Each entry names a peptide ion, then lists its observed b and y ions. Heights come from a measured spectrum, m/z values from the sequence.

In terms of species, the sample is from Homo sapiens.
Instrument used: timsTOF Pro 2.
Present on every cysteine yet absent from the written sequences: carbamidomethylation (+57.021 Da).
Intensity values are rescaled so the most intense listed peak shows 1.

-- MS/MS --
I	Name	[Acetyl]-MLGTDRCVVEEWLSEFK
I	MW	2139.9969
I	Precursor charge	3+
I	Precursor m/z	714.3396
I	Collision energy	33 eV
picco 927.938: 1.00 y15(2+), picco 938.462: 0.99 y7, picco 848.904: 0.83 y13(2+), picco 1067.504: 0.60 y8, picco 1074.507: 0.55 b9
picco 623.340: 0.45 y5, picco 809.419: 0.35 y6, picco 975.439: 0.26 b8

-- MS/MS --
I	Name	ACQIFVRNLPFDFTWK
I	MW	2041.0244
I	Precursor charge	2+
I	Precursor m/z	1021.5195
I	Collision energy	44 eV
picco 581.308: 1.00 y4, picco 473.218: 0.83 b4, picco 434.240: 0.59 y3, picco 696.335: 0.48 y5, picco 620.286: 0.44 b5
picco 719.354: 0.39 b6, picco 333.192: 0.36 y2, picco 989.499: 0.33 b8, picco 940.456: 0.31 y7, picco 1461.731: 0.30 b12
picco 1323.684: 0.27 y10, picco 1346.704: 0.27 b11, picco 1102.583: 0.25 b9, picco 875.456: 0.24 b7, picco 360.134: 0.23 b3
picco 1053.540: 0.23 y8, picco 1167.583: 0.23 y9, picco 1569.821: 0.23 y12, picco 843.404: 0.19 y6, picco 1422.753: 0.06 y11

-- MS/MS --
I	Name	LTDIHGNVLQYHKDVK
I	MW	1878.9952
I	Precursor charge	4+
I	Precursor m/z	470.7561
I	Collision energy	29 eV
picco 482.267: 1.00 b9(2+), picco 963.526: 0.75 b9, picco 1300.701: 0.75 y11, picco 626.362: 0.72 y5, picco 489.303: 0.71 y4
picco 719.383: 0.66 y12(2+), picco 917.484: 0.61 y7, picco 650.854: 0.60 y11(2+), picco 789.425: 0.59 y6, picco 850.442: 0.44 b8
picco 1030.568: 0.33 y8

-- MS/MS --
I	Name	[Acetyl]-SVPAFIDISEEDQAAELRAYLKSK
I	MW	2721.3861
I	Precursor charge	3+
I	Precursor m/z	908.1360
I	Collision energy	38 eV
picco 1247.645: 1.00 y22(2+), picco 326.171: 0.83 b3, picco 1033.524: 0.73 y18(2+), picco 689.396: 0.72 y12(2+), picco 919.468: 0.69 y16(2+)
picco 657.361: 0.68 b6, picco 1163.600: 0.61 y20(2+), picco 1199.118: 0.57 y21(2+), picco 811.431: 0.49 y14(2+), picco 976.010: 0.49 y17(2+)
picco 1090.066: 0.47 y19(2+), picco 885.472: 0.46 b8, picco 544.277: 0.37 b5, picco 397.208: 0.34 b4

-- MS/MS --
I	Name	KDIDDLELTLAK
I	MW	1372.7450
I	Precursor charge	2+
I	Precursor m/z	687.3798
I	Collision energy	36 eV
picco 587.267: 1.00 b5, picco 357.213: 0.74 b3, picco 902.519: 0.73 y8, picco 829.394: 0.64 b7, picco 1130.630: 0.59 y10
picco 1156.610: 0.53 b10, picco 331.234: 0.48 y3, picco 545.366: 0.41 y5, picco 942.478: 0.41 b8, picco 432.282: 0.39 y4
picco 472.240: 0.37 b4, picco 674.408: 0.32 y6, picco 1227.647: 0.32 b11, picco 700.351: 0.31 b6, picco 244.129: 0.30 b2
picco 787.492: 0.27 y7, picco 1017.546: 0.26 y9, picco 1245.657: 0.24 y11, picco 1043.526: 0.14 b9

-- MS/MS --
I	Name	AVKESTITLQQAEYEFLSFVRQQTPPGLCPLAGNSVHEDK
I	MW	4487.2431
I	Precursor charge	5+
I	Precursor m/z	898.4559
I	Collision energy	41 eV
picco 846.428: 1.00 b15(2+), picco 1093.554: 0.99 b19(2+), picco 976.504: 0.88 b17(2+), picco 1269.132: 0.87 y23(2+), picco 616.330: 0.85 b6
picco 797.388: 0.80 y15(2+), picco 663.809: 0.78 y12(2+), picco 845.914: 0.72 y16(2+), picco 781.907: 0.72 b14(2+), picco 627.310: 0.71 y5
picco 919.962: 0.71 b16(2+), picco 478.725: 0.69 y9(2+), picco 536.306: 0.66 b10(2+), picco 1143.089: 0.66 b20(2+), picco 472.277: 0.63 b9(2+)
picco 428.250: 0.61 b4, picco 583.794: 0.57 y11(2+), picco 943.546: 0.57 b9, picco 600.335: 0.54 b11(2+), picco 885.406: 0.53 y8
picco 700.375: 0.51 b13(2+), picco 828.385: 0.51 y7, picco 1581.827: 0.49 b28(2+), picco 896.438: 0.47 y17(2+), picco 1691.849: 0.47 b15
picco 635.854: 0.46 b12(2+), picco 1593.769: 0.43 y15, picco 1225.616: 0.42 y22(2+), picco 528.241: 0.41 y4, picco 729.414: 0.41 b7
picco 1399.722: 0.41 b24(2+), picco 1325.674: 0.37 y24(2+), picco 1399.743: 0.32 b13, picco 830.462: 0.26 b8, picco 515.282: 0.25 b5
picco 1326.611: 0.25 y12, picco 1069.527: 0.25 y10, picco 1166.580: 0.25 y11, picco 1199.663: 0.22 b11, picco 1690.822: 0.19 y16
picco 956.443: 0.13 y9, picco 1071.604: 0.13 b10